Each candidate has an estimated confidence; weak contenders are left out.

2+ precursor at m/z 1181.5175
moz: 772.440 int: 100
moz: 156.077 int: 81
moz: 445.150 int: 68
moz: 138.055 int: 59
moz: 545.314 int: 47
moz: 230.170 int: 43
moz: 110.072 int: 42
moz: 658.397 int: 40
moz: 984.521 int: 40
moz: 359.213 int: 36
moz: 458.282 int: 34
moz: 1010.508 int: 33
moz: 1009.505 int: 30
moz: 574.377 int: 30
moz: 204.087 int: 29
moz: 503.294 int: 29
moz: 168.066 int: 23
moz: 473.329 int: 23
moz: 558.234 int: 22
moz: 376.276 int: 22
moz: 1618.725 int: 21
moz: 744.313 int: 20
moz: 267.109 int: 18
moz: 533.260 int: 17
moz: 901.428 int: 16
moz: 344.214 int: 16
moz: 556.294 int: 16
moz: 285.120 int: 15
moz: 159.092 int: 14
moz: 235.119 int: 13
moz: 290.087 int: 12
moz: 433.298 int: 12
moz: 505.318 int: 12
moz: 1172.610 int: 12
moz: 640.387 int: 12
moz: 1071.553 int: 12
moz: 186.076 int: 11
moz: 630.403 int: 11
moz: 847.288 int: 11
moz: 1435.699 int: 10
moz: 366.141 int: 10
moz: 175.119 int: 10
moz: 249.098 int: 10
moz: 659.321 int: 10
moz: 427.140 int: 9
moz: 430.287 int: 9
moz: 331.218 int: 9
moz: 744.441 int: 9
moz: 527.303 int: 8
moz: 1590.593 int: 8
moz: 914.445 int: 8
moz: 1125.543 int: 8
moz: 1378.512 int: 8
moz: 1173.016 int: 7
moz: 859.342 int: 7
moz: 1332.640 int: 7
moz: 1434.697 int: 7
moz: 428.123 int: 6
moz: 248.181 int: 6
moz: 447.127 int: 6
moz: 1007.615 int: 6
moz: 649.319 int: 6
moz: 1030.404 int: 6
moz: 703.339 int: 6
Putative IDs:
* (+229.16)-EVSINPDSTC(+57.02)GNDWIC(+57.02)EH: very strong
Monoisotopic mass: 2361.0205 Da
Matched intensity: 60%
Backbone bonds with an ion: 15 of 17
Species: Mus musculus
Measured neutral mass: 2361.020 Da
Termini: one end was not made by the enzyme
Order not fixed by the main ion series: P6-D7, G11-N12
Peak assignments: [(110.07, "imm. H"), (156.08, "y1"), (159.09, "imm. W"), (230.17, "whole tag"), (267.11, "y2-H2O"), (285.12, "y2"), (331.22, "a1"), (359.21, "b1"), (427.14, "y3-H2O"), (430.29, "a2"), (445.15, "y3"), (447.13, "int(C(+57.02)GND)"), (458.28, "b2"), (527.30, "b3-H2O"), (545.31, "b3"), (558.23, "y4"), (630.40, "a4"), (640.39, "b4-H2O"), (658.40, "b4"), (744.31, "y5"), (744.44, "a5"), (772.44, "b5"), (859.34, "y6"), (984.52, "b7"), (1030.40, "y8"), (1071.55, "b8"), (1172.61, "b9"), (1332.64, "b10"), (1378.51, "y11"), (1590.59, "y13"), (1618.73, "b13")]

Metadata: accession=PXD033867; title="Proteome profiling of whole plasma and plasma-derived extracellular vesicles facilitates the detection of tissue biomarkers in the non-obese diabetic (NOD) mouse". This one is from Mus musculus. The peptides result from digestion with trypsin. The spectra come from Q Exactive HF, and fragmentation was by HCD.